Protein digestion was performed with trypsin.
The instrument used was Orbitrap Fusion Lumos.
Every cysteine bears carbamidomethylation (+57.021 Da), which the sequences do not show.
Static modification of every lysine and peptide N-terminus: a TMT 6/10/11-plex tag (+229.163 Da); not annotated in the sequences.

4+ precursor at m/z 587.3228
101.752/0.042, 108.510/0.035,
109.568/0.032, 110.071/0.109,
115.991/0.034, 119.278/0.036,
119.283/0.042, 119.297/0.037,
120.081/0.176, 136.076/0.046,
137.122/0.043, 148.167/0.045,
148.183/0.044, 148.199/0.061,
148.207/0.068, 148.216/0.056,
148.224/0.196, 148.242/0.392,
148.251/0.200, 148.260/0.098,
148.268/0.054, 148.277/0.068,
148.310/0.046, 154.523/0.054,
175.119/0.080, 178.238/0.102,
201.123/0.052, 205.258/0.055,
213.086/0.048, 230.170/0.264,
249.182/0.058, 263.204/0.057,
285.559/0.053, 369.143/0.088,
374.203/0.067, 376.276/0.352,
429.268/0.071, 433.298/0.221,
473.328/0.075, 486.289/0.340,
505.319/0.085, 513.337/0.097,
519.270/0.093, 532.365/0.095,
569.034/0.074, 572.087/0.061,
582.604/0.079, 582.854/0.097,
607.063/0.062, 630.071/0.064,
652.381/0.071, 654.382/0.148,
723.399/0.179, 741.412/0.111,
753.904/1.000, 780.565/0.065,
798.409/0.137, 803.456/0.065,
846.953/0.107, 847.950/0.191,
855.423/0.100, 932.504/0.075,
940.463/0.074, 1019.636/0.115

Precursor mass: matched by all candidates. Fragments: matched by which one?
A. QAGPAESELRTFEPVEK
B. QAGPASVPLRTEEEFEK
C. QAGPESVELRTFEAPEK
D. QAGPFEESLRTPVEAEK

Choice B (QAGPASVPLRTEEEFEK).

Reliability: 0.99
Ions assigned: 120.081 is imm(F) | 230.170 is cleaved tag | 376.276 is y1 | 429.268 is b2 | 486.289 is b3 | 505.319 is y2 | 652.381 is y3 | 654.382 is b5 | 723.399 is b6-H2O | 741.412 is b6 | 753.904 is y10 2+ | 846.953 is y12 2+ | 847.950 is b14 2+